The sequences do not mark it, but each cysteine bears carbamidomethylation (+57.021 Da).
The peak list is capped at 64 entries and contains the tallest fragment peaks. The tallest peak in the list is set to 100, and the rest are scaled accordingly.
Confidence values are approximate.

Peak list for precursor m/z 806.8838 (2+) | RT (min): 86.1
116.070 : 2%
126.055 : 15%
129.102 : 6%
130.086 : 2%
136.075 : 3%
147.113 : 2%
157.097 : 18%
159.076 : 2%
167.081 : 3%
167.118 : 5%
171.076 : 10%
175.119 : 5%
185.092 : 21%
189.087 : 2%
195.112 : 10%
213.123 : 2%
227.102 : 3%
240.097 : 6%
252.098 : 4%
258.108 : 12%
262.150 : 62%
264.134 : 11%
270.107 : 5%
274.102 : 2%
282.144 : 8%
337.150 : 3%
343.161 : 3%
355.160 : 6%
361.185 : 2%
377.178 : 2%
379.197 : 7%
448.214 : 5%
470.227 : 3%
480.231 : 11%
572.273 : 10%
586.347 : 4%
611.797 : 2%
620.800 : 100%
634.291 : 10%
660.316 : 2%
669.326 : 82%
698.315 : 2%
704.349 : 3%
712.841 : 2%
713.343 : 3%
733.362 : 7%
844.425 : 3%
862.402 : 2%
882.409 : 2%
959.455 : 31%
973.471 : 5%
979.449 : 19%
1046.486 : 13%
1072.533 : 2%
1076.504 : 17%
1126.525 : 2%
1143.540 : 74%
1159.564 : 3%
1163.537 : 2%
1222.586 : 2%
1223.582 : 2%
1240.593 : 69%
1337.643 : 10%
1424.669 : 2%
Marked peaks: y1 +R = 175.119 | y2 +S = 262.150 | y3 +D = 377.178 | y4 +A = 448.214 | y5 +W = 634.291 | y6 +V = 733.362 | y7 +E = 862.402 | y8 +P = 959.455 | y8 2+ = 480.231 | y9 +S = 1046.486 | y10 +P = 1143.540 | y10 2+ = 572.273 | y11 +P = 1240.593 | y11 2+ = 620.800 | y12 +P = 1337.643 | y12 2+ = 669.326 | y13 +S = 1424.669 | y13 2+ = 712.841 | b2 +ST = 189.087 | b5 +SPP = 470.227 | y11-H2O = 1222.586 | y11-H2O 2+ = 611.797 | y12-H2O 2+ = 660.316 | b2-H2O = 171.076 | b3-H2O = 258.108 | b4-H2O = 355.160 | int(SP-CO) = 157.097 | int(SP-H2O) = 167.081 | int(PP-CO) = 167.118 | int(SP) = 185.092 | int(PP) = 195.112 | int(PE) = 227.102 | int(SPP-H2O) = 264.134 | int(ADS) = 274.102 | int(SPP) = 282.144 | int(SPPP) = 379.197 | int(PEVWAD) = 698.315 | y13 2+ M+1 = 713.343 | y11-H2O M+1 = 1223.582
Likeliest peptide: STSPPPSPEVWADSR, 99%
Elemental formula: C70H105N19O25
Error: +0.1 ppm
Share of listed intensity explained: 85%
Residues whose order the peaks leave open: S1-T2

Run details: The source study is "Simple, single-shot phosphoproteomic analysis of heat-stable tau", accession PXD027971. Species listed for the study: Macaca mulatta and Rattus norvegicus. Sample conditions: material: dorsolateral prefrontal cortex; time: 19.5 years of age; age group: aged, low tau phosphorylation; extract: heat-stable fraction, total lysate (unenriched). Proteolytic enzyme: trypsin. Which instrument? Q Exactive.